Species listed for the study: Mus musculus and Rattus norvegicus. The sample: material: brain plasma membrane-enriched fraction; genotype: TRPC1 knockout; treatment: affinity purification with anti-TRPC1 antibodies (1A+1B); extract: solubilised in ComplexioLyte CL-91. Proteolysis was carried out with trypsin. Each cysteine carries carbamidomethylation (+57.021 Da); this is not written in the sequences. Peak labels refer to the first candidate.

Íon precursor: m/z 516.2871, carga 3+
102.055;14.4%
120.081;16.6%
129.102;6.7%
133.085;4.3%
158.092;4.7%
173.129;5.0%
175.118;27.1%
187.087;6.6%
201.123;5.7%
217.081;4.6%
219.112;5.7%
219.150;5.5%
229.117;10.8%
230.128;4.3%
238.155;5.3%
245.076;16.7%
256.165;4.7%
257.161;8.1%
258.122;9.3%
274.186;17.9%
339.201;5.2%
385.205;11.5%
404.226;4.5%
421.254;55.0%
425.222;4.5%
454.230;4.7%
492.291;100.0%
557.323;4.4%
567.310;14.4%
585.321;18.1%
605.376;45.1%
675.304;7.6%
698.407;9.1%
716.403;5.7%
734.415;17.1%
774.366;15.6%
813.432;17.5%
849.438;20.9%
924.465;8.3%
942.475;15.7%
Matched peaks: 175.118 y1 | 274.186 y2 | 421.254 y3 | 492.291 y4 | 605.376 y5 | 734.415 y6 | 849.438 y7 | 425.222 y7++ | 256.165 b2 | 385.205 b3 | 585.321 b5 | 698.407 b6 | 813.432 b7 | 942.475 b8 | 158.092 y1-NH3 | 257.161 y2-NH3 | 404.226 y3-NH3 | 716.403 y6-H2O | 238.155 b2-H2O | 454.230 b4-H2O | 567.310 b5-H2O | 924.465 b8-H2O | 129.102 a1 | 557.323 a5 | 173.129 internal-SL-CO | 201.123 internal-SL | 217.081 internal-ES | 219.112 internal-AF | 229.117 internal-VE | 245.076 internal-DE | 102.055 immonium E | 120.081 immonium F
Call: [Formyl]-KVESLLDELAFVR (confidence 75%) or none of these (confidence 25%)
Precursor neutral mass: 1545.839 Da